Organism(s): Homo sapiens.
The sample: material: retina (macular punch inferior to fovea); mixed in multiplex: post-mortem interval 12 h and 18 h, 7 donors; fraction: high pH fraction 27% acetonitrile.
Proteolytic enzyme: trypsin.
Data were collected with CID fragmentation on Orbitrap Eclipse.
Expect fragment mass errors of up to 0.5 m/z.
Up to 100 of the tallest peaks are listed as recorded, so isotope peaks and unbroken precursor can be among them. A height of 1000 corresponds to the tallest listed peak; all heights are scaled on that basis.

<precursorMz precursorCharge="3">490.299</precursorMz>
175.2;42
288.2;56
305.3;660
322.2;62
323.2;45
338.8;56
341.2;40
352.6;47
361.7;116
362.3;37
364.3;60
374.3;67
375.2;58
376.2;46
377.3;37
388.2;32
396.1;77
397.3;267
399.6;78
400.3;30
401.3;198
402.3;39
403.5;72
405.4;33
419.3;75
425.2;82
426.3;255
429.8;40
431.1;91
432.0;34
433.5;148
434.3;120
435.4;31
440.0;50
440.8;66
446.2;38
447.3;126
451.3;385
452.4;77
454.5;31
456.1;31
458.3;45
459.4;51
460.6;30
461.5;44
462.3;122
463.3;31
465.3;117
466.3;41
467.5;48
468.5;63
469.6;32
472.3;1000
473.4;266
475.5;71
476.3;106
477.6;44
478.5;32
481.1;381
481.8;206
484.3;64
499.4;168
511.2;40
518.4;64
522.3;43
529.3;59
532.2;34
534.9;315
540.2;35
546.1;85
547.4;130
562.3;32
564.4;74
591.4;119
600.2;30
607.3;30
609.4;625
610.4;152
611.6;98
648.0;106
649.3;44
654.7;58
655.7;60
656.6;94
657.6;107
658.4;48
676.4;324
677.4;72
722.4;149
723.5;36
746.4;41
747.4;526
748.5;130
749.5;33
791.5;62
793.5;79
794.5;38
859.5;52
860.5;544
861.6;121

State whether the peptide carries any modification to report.
Yes, it is modified: a TMTpro tag on the N-terminus.

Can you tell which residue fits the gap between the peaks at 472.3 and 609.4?
For a gap of 137.1, the match is histidine (H), with residue mass 137.1.

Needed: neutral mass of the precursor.
1467.875 Da, found by subtracting 1.00728 from the m/z and multiplying the difference by 3.

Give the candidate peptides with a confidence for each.
[TMTpro]-EIEAIHAILR - 99%

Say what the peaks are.
175.2 y1, 288.2 y2, 305.3 y5(2+), 361.7 y6(2+), 397.3 y7(2+), 401.3 y3, 402.3 y3 M+1, 472.3 y4, 473.4 y4 M+1, 499.4 b6(2+), 518.4 y9(2+), 534.9 b7(2+), 547.4 b2, 591.4 b8(2+), 609.4 y5, 610.4 y5 M+1, 648.0 b9(2+), 676.4 b3, 677.4 b3 M+1, 722.4 y6, 723.5 y6 M+1, 747.4 b4, 748.5 b4 M+1, 793.5 y7, 794.5 y7 M+1, 860.5 b5, 861.6 b5 M+1